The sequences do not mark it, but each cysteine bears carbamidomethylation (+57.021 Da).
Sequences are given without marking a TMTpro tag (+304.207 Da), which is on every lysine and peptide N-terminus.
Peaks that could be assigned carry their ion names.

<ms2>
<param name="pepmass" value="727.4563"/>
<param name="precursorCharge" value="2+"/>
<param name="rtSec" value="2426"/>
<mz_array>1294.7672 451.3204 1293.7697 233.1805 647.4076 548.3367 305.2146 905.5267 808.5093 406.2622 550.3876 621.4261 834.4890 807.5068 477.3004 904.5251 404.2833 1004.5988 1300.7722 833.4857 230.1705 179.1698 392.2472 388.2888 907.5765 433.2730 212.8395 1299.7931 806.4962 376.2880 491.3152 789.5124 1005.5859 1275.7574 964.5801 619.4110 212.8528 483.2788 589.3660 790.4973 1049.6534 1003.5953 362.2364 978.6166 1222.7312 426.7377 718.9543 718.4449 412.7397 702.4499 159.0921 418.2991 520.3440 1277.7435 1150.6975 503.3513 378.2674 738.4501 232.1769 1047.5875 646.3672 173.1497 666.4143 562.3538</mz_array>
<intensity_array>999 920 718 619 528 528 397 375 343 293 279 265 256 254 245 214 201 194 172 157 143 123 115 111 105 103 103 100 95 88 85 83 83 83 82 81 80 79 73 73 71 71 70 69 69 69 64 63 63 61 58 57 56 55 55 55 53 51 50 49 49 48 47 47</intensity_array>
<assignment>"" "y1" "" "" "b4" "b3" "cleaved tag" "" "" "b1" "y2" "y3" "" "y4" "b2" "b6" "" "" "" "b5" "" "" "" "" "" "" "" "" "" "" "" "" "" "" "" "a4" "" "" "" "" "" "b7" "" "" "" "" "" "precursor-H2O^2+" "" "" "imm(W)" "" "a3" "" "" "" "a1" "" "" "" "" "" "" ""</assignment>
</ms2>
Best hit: TAAVWAVK
Conf.: 0.99
Close rivals: none in contention
Theoretical neutral mass: 1452.8950 Da | Mass error: +2.1 ppm | Backbone bonds with an ion: 7 of 7 | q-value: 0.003

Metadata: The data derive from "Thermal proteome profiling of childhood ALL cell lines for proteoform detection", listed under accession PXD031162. The origin of the sample is Homo sapiens. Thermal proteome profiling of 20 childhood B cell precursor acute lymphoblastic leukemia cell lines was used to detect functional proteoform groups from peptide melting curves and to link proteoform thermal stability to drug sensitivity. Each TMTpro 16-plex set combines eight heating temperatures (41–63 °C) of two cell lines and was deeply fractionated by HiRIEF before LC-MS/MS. Protease for the digest: trypsin. The mass spectrometer used was Q Exactive HF, with HCD as the fragmentation method.